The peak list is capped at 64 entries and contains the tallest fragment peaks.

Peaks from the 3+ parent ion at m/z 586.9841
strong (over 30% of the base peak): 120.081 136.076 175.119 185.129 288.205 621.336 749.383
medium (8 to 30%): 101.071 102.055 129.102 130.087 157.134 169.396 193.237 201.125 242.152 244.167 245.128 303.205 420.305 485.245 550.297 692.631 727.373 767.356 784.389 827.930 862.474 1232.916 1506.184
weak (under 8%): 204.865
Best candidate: LAVVDDNGLLQAFDLR (very strong, 99%)
Molecular formula: C78H127N21O25
Error: -0.4 ppm
Explained intensity: 69%
Bonds covered: 9 of 15
Residues the ladder does not order: L1-A2, V3-N7, F13-D14
Peaks accounted for:
mz,ion
288.205,y2
120.081,imm F
749.383,y6
185.129,b2
175.119,y1
621.336,y5
862.474,y7
784.389,b8
242.152,internal LQ
727.373,b7
101.071,imm Q
157.134,a2
550.297,y4
767.356,b8-NH3

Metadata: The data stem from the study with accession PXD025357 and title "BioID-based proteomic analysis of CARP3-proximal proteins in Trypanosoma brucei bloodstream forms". The sample was sourced from Trypanosoma brucei. Conditions of this sample: material: cells; time: bloodstream form. Peptides were generated by digestion with trypsin. The peptides were measured on Q Exactive. Multiply charged fragments may be listed at their singly charged m/z, since the data were charge-deconvoluted.